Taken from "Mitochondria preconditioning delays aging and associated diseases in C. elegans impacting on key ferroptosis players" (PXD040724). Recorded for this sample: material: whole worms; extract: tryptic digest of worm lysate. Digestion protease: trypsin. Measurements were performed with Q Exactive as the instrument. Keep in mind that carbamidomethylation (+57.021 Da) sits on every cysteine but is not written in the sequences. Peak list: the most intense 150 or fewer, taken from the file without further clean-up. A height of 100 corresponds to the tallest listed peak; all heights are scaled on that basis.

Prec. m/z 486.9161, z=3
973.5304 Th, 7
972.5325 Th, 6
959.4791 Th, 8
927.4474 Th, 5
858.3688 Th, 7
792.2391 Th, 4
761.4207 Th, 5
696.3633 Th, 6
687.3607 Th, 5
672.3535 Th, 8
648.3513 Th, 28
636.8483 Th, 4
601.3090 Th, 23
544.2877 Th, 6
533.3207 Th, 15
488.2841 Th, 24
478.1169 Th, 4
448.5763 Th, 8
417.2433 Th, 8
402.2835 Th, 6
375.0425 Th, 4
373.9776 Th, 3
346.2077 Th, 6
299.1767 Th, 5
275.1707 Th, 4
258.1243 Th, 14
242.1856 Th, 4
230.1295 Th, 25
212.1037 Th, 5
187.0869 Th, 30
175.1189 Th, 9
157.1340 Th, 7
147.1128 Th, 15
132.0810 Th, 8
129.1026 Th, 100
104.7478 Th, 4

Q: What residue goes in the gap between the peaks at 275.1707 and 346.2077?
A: The interval measures 71.0370 and matches alanine (A), residue mass 71.0371.

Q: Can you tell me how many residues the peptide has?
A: The peptide is 14 residues long.

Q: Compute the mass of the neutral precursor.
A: Neutral mass = 3 × (m/z − 1.00728) = 1457.726 Da.

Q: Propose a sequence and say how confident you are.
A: AWGGKDENIAAAQK, secure

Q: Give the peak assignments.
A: 147.11 y1 | 275.17 y2 | 346.21 y3 | 417.24 y4 | 959.48 y9 | 544.29 y10++ | 601.31 y12++ | 258.12 b2 | 858.37 b8 | 129.10 y1-H2O | 230.13 a2

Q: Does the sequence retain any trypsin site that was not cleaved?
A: It contains 1, located after K5.

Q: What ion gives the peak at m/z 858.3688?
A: The annotation at m/z 858.3688 is b8, which stands for the first 8 residues (AWGGKDEN), charge 1+.

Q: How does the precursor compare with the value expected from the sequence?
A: Calculation gives m/z 486.9160, hence an error of +0.1 ppm.